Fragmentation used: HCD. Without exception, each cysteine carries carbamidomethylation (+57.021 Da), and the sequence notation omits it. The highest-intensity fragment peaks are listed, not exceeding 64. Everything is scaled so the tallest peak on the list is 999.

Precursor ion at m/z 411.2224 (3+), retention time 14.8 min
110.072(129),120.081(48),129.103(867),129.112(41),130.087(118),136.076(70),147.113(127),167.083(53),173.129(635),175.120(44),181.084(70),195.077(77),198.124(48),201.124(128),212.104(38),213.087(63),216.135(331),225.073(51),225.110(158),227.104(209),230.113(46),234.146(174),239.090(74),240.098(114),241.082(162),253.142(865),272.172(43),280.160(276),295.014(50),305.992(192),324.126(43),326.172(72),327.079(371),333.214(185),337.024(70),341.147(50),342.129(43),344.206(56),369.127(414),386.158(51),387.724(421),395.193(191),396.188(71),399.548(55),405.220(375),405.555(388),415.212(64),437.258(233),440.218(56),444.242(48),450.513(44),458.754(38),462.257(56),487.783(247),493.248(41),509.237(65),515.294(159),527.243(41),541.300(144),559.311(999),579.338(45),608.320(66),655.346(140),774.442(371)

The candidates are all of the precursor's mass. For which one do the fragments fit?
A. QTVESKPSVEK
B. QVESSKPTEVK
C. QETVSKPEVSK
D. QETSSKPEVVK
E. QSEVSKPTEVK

Option C. A count of matched b and y ions gives 8 for A, 1 for B, 11 for C, 4 for D and 1 for E.

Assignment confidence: near certain, 99%
Fragment ions: 129.10 (y1-H2O); 130.09 (y1-NH3); 147.11 (y1); 173.13 (int(TV-CO)); 201.12 (int(TV)); 216.14 (y2-H2O); 227.10 (int(PE)); 230.11 (a2); 234.15 (y2); 240.10 (b2-H2O); 241.08 (b2-NH3); 280.16 (y5++); 326.17 (int(PEV)); 333.21 (y3); 341.15 (b3-H2O); 342.13 (b3-NH3); 344.21 (y6++); 387.72 (y7++); 405.22 (p-H2O+++); 405.56 (p-H2O+++ iso1); 437.26 (y8++); 440.22 (b4-H2O); 444.24 (y4-H2O); 462.26 (y4); 487.78 (y9++); 527.24 (b5-H2O); 541.30 (y5-H2O); 559.31 (y5); 655.35 (b6-H2O); 774.44 (y7)